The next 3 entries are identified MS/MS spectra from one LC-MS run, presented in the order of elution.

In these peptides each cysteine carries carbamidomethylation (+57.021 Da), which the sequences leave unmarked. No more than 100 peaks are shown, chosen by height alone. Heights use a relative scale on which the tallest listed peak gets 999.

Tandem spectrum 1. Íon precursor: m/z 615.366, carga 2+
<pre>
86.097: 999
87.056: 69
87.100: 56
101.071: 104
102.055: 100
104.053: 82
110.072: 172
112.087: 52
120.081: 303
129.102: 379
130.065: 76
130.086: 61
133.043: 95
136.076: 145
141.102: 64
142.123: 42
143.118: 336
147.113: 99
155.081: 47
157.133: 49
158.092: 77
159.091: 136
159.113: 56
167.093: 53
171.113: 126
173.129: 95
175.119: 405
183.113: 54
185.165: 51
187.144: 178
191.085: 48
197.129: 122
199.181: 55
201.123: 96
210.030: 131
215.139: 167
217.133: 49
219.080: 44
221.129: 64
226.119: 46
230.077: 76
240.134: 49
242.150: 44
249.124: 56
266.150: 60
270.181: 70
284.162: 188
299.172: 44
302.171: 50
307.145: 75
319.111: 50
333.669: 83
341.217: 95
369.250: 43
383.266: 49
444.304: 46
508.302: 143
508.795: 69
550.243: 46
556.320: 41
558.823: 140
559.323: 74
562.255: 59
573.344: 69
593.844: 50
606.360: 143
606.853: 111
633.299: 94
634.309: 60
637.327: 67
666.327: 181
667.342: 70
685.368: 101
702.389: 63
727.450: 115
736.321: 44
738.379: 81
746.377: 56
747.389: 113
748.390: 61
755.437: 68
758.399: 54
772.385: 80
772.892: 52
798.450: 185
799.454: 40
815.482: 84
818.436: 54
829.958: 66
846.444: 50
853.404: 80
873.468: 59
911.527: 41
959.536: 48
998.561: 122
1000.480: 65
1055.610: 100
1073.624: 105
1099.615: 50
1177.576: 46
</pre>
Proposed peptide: LTSILEELRR, high, 99%
Interpreted peaks: 86.097 imm. L/I | 87.100 imm. L/I M+1 | 102.055 imm. E | 112.087 imm. R-NH3 | 158.092 y_1-NH3 | 175.119 y_1 | 187.144 a_2 | 197.129 b_2-H2O | 215.139 b_2 | 284.162 b_3-H2O | 302.171 b_3 | 444.304 y_3 | 508.302 y_8 2+ | 556.320 y_4-NH3 | 558.823 y_9 2+ | 559.323 y_9 2+ M+1 | 573.344 y_4 | 606.360 precursor-H2O 2+ | 606.853 precursor-NH3 2+ | 685.368 y_5-NH3 | 702.389 y_5 | 798.450 y_6-NH3 | 799.454 y_6-NH3 M+1 | 815.482 y_6 | 911.527 y_7-NH3 | 998.561 y_8-NH3 | 1055.610 b_9 | 1099.615 y_9-NH3

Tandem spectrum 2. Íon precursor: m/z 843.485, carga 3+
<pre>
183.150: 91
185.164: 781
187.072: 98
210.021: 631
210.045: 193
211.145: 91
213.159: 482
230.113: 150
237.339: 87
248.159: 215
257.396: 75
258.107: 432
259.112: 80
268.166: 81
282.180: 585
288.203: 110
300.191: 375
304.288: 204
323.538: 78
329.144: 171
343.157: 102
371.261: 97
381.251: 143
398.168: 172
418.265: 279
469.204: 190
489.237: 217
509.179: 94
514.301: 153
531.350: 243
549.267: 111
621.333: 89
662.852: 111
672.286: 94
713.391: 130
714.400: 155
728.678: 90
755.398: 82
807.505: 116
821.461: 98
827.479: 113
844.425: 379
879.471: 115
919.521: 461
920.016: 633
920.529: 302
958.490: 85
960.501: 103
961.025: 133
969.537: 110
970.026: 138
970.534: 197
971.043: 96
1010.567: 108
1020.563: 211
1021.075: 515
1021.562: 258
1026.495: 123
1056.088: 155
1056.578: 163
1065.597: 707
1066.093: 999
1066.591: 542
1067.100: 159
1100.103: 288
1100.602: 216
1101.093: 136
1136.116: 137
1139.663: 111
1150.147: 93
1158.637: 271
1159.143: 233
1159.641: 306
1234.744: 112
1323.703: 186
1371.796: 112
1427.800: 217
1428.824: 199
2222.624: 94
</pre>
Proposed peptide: IVSVPLYDTLGHEALLYIIGLTK, fairly high, 90%
Interpreted peaks: 185.164 a_2 | 213.159 b_2 | 248.159 y_2 | 282.180 b_3-H2O | 300.191 b_3 | 381.251 b_4-H2O | 418.265 y_4 | 489.237 internal-PLYD | 531.350 y_5 | 807.505 y_7 | 970.534 b_9-H2O | 1056.088 b_19 2+ | 1065.597 y_19 2+ | 1066.093 y_19 2+ M+1 | 1066.591 y_19 2+ M+2 | 1067.100 y_19 2+ M+3 | 1150.147 y_21-NH3 2+ | 1158.637 b_11 | 1159.641 b_11 M+1 | 1427.800 y_13

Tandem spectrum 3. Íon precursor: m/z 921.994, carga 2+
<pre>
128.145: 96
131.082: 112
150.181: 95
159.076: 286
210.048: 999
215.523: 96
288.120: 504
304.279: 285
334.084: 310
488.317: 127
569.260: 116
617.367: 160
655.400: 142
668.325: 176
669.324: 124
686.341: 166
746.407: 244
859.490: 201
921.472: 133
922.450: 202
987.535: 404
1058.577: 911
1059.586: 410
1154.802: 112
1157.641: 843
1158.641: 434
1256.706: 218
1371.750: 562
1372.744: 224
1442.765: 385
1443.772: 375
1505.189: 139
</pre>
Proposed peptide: SAEIADVVAQLEELLSR, high, 99%
Interpreted peaks: 131.082 a_2 | 159.076 b_2 | 288.120 b_3 | 488.317 y_4 | 569.260 b_6-H2O | 617.367 y_5 | 668.325 b_7-H2O | 669.324 b_7-H2O M+1 | 686.341 b_7 | 746.407 y_6 | 859.490 y_7 | 987.535 y_8 | 1058.577 y_9 | 1059.586 y_9 M+1 | 1157.641 y_10 | 1158.641 y_10 M+1 | 1256.706 y_11 | 1371.750 y_12 | 1372.744 y_12 M+1 | 1442.765 y_13 | 1443.772 y_13 M+1

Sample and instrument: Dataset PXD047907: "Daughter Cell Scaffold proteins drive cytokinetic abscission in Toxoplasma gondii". The sample analysed here came from Toxoplasma gondii GT1. Sample details: material: tachyzoites. The proteins were cleaved with trypsin. The mass spectrometer used for acquisition was Q Exactive.